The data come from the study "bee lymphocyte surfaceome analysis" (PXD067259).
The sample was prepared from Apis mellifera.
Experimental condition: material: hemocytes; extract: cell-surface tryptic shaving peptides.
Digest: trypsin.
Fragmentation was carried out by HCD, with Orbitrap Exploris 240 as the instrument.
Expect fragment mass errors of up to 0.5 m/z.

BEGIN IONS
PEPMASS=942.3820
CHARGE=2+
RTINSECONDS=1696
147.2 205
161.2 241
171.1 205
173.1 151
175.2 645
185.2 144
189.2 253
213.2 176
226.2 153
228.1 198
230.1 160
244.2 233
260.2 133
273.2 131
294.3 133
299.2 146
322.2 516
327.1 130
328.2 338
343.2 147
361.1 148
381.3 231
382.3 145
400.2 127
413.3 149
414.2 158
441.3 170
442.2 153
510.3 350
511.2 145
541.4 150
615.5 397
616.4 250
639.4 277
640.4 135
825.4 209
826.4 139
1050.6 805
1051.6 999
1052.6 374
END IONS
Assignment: TSGDGADDDPGAWEESFK
Match probability: 99%
Alternatives: n/a
Mods: none
Monoisotopic mass: 1882.7493 Da
Precursor mass error: +0.1 ppm
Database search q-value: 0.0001
Protein's organism: Apis mellifera
Peak annotations:
| m/z | ion |
|---|---|
| 147.2 | y1 |
| 161.2 | a2 |
| 171.1 | b2-H2O |
| 189.2 | b2 |
| 228.1 | b3-H2O |
| 294.3 | y2 |
| 343.2 | b4-H2O |
| 361.1 | b4 |
| 381.3 | y3 |
| 400.2 | b5-H2O |
| 510.3 | y4 |
| 511.2 | y4 isotope |
| 639.4 | y5 |
| 640.4 | y5 isotope |
| 825.4 | y6 |
| 826.4 | y6 isotope |
| 1050.6 | y9 |